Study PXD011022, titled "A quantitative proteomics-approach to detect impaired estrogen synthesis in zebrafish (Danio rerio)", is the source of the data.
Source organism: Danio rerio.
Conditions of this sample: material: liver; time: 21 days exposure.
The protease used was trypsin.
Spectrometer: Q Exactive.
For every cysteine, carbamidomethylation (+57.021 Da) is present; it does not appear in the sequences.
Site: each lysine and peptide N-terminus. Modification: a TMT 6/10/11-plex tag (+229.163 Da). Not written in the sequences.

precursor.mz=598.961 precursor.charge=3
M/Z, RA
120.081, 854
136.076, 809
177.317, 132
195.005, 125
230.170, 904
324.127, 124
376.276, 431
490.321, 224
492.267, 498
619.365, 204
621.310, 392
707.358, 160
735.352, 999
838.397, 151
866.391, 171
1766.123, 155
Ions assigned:
ion	m/z
y1	376.28
y2	490.32
y3	619.37
b2	492.27
b3	621.31
b4	735.35
b5	866.39
a4	707.36
a5	838.40
F immonium	120.08
Y immonium	136.08
tag ion	230.17
Call: FDENMYFENK
Estimated confidence: near certain
Elemental formula: C76[13C]8H121N15[15N]2O24S; Share of listed intensity explained: 92%; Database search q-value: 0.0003; Specificity: one end was not made by the enzyme